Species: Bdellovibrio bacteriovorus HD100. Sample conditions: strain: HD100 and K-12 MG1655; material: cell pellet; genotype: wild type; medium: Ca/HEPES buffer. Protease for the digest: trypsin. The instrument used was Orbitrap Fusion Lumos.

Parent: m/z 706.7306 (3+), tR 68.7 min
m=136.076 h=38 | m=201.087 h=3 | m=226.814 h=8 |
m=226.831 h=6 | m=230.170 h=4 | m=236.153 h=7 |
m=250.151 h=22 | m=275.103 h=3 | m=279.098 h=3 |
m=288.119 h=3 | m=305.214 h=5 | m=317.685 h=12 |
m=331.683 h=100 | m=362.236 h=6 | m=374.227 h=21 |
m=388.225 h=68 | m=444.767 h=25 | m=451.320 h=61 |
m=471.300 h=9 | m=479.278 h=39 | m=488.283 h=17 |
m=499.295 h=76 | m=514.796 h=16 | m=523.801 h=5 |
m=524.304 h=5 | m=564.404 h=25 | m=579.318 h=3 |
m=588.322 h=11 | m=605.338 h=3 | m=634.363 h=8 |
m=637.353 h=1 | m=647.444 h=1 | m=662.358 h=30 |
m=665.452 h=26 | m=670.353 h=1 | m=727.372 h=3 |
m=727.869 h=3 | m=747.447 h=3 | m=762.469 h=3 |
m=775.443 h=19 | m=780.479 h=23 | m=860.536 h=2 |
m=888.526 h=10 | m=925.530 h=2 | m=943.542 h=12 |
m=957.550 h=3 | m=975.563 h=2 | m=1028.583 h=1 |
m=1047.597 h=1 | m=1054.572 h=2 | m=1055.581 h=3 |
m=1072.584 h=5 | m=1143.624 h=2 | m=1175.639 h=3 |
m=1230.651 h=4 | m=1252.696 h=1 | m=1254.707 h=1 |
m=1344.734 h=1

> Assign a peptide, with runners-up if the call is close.
(+304.21)-GHYLLSAEYDTLK(+304.21)
ID confidence: 99%

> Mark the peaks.
y1 = 451.32 | y2 = 564.40 | y3 = 665.45 | y4 = 780.48 | y5 = 943.54 | y6 = 1072.58 | y7 = 1143.62 | y8 = 1230.65 | b1 = 362.24 | b2 = 499.30 | b2 2+ = 250.15 | b3 = 662.36 | b3 2+ = 331.68 | b4 = 775.44 | b4 2+ = 388.23 | b5 = 888.53 | b5 2+ = 444.77 | b6 = 975.56 | b6 2+ = 488.28 | b7 2+ = 523.80 | b8 = 1175.64 | b8 2+ = 588.32 | b10 2+ = 727.37 | y3-H2O = 647.44 | y4-H2O = 762.47 | y5-H2O = 925.53 | y6-H2O = 1054.57 | b6-H2O = 957.55 | b6-H2O 2+ = 479.28 | b7-H2O = 1028.58 | b7-H2O 2+ = 514.80 | b8-H2O 2+ = 579.32 | a2 = 471.30 | a3 = 634.36 | a4 = 747.45 | a5 = 860.54 | internal-AE = 201.09 | internal-YD = 279.10 | internal-SAE = 288.12 | imm Y = 136.08 | tag ion = 305.21 | b7 2+ iso1 = 524.30 | b10 2+ iso1 = 727.87

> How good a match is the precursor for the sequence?
+2.2 ppm, based on a calculated m/z of 706.7291.